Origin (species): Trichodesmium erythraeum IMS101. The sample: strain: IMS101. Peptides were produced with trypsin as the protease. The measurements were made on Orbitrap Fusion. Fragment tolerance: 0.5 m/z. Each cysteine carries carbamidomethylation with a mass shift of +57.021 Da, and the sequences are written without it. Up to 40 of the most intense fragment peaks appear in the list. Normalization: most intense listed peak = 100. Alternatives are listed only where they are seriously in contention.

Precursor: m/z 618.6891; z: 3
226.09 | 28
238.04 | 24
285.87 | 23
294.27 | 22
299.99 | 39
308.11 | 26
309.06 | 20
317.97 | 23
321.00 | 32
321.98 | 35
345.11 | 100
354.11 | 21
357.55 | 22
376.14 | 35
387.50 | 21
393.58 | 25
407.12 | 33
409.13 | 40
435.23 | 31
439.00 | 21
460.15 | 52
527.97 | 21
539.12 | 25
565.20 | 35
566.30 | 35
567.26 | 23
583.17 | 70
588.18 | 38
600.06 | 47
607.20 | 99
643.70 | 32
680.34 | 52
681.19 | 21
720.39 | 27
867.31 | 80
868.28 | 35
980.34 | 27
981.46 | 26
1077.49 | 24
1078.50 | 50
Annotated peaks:
345.11	y3
460.15	y4
539.12	y9++
588.18	y10++
607.20	y5
680.34	b6
681.19	b6 13C
720.39	y6
867.31	y7
868.28	y7 13C
980.34	y8
1077.49	y9
Candidates, best first:
* EPILINPPLFIFDGLR	99%
Modifications: none
Molecular formula: C90H140N20O22
Calculated monoisotopic mass: 1853.0451 Da
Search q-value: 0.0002
Neutral mass: 1853.045 Da
Order not shown by the fragments: E1-N6, G14-R16